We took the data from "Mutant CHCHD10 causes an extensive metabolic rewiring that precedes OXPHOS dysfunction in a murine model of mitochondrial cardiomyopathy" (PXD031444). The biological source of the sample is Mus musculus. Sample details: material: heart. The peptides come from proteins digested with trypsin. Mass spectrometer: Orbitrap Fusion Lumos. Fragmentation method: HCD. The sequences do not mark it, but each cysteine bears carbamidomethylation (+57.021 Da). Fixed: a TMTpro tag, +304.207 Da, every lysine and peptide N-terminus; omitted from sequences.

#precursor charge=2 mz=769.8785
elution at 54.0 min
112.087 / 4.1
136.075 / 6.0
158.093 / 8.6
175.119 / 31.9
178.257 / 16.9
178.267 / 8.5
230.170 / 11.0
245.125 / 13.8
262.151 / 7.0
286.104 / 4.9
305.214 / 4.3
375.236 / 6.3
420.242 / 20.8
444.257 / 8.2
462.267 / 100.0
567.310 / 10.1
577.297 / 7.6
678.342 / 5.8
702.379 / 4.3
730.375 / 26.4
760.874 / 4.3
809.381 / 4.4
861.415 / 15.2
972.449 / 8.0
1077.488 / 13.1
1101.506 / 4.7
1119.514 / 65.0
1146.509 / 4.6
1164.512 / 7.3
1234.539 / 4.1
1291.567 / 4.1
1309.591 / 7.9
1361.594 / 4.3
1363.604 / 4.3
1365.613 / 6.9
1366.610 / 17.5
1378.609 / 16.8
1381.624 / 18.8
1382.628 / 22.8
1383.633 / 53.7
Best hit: DFYMTDSISR
Probability: 0.99
Alternative assignments: n/a
PTMs: only the fixed ones
Calculated monoisotopic mass: 1537.7407 Da
Matched intensity: 66%
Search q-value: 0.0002
From protein: NADH-ubiquinone oxidoreductase 75 kDa subunit, mitochondrial (Ndufs1, Q91VD9)
Location: 693-702
Species: Mus musculus
Neutral mass: 1537.742 Da
Stretches of unproven order: none
Fragment annotation: imm. R-NH3 112.087 | imm. Y 136.075 | y1-NH3 158.093 | y1 175.119 | y2-NH3 245.125 | y2 262.151 | whole tag 305.214 | y3 375.236 | b1 420.242 | y4-H2O 444.257 | y4 462.267 | b2 567.310 | y5 577.297 | y6 678.342 | a3 702.379 | b3 730.375 | parent-H2O++ 760.874 | y7 809.381 | b4 861.415 | y8 972.449 | b6 1077.488 | y9-H2O 1101.506 | y9 1119.514 | b7-H2O 1146.509 | b7 1164.512